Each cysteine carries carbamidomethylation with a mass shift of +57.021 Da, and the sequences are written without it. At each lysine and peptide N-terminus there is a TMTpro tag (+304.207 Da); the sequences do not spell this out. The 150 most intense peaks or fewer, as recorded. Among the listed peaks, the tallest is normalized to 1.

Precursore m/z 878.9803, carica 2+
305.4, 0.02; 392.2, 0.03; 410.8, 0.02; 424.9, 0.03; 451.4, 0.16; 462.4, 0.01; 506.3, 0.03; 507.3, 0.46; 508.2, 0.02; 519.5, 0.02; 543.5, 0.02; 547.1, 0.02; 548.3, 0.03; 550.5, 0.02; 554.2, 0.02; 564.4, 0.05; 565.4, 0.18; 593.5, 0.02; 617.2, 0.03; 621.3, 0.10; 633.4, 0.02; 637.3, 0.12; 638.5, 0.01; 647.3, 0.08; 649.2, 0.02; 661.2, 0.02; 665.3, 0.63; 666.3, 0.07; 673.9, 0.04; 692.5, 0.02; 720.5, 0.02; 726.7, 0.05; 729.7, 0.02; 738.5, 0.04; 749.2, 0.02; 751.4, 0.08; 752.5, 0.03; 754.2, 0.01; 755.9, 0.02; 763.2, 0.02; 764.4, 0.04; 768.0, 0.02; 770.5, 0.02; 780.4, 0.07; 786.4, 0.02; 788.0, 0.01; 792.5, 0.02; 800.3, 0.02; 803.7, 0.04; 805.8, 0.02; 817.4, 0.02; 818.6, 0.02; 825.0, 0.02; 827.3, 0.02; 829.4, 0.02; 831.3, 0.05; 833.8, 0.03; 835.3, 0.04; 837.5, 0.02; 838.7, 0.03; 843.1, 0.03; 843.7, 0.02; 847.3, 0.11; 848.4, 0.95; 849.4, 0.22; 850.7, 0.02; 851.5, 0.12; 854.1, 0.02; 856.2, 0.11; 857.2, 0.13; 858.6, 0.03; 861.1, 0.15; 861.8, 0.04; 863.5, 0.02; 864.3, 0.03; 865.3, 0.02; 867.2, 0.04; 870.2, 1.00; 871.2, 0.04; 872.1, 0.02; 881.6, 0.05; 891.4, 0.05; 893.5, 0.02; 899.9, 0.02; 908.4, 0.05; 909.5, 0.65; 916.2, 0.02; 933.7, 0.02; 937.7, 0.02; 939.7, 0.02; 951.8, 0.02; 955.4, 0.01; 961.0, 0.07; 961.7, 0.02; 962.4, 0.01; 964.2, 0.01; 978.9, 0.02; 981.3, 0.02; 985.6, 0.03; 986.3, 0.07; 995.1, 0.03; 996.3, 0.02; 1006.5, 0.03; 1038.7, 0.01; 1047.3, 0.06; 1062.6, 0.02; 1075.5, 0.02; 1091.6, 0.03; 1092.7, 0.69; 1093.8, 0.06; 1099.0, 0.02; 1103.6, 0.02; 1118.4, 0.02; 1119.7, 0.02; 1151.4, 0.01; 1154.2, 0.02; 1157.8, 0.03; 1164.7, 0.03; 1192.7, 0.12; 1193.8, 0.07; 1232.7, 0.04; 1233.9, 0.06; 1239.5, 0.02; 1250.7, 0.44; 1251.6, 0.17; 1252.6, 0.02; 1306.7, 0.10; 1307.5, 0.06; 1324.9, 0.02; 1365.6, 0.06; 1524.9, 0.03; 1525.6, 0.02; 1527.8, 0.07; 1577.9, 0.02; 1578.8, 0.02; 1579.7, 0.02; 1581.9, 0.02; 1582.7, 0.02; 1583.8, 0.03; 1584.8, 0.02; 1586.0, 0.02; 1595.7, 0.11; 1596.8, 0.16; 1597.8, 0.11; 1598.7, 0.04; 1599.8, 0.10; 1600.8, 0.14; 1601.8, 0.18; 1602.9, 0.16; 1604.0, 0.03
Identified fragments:
392.2 → b1
451.4 → y1
507.3 → b2
508.2 → b2 isotope
564.4 → b3
565.4 → y2
637.3 → a4
647.3 → b4-H2O
665.3 → b4
666.3 → b4 isotope
751.4 → y3
752.5 → y3 isotope
848.4 → y4
849.4 → y4 isotope
870.2 → prec-H2O^2+
891.4 → b6-H2O
909.5 → b6
1006.5 → b7
1092.7 → y6
1093.8 → y6 isotope
1164.7 → a8
1192.7 → b8
1232.7 → y8-H2O
1250.7 → y8
1251.6 → y8 isotope
1306.7 → b9
1307.5 → b9 isotope
Candidates:
#1 SDGTPFPWNK: very high
Elemental formula: C69[13C]14H123N15[15N]4O22 | Precursor error: +1.1 ppm | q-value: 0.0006 | From protein: Endoplasmic reticulum aminopeptidase 1 (ERAP1, Q9NZ08) | Neutral mass: 1755.946 Da

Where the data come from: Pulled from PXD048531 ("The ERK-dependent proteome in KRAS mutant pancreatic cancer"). In terms of species, the sample is from Homo sapiens. The proteins had been digested by trypsin. Instrument: Orbitrap Fusion Lumos; fragmentation: CID. Fragment masses are of low resolution, good to about 0.5 m/z.